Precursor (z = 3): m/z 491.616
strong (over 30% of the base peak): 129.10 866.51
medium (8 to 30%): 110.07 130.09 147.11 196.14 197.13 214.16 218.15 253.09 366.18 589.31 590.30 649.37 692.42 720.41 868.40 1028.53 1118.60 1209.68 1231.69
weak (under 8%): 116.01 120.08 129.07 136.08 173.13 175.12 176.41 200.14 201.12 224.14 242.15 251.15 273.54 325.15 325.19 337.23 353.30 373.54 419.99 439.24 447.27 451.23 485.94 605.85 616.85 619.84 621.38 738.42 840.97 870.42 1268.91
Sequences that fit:
* QIIHDPGRGAPLAK | 90%
Modified residues: none; Molecular formula: C65H109N21O18; Theoretical neutral mass: 1471.8259 Da; Matched intensity: 72%; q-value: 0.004; Protein: Large ribosomal subunit protein uL2 (RPL2, A0A1D8PF08); Species: Candida albicans; Order not shown by the fragments: Q1-I2, H4-D5, P6-L12
Annotated peaks: 147.11 is y1, 218.15 is y2, 866.51 is y9, 1118.60 is y11, 373.54 is y11^3, 1231.69 is y12, 242.15 is b2, 129.10 is y1-H2O, 130.09 is y1-NH3, 200.14 is y2-H2O, 201.12 is y2-NH3, 224.14 is b2-H2O, 337.23 is b3-H2O, 589.31 is b5-H2O, 590.30 is b5-NH3, 1028.53 is b10-NH3, 619.84 is b12-NH3^2, 214.16 is a2, 485.94 is precursor-NH3^3, 129.07 is int(GA), 251.15 is int(IH), 253.09 is int(HD), 366.18 is int(IHD), 439.24 is int(PGRGA), 110.07 is imm H

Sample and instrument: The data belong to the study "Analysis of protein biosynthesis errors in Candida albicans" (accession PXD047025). Origin (species): Candida albicans. The protease used was trypsin. What were the spectra measured on? Q Exactive.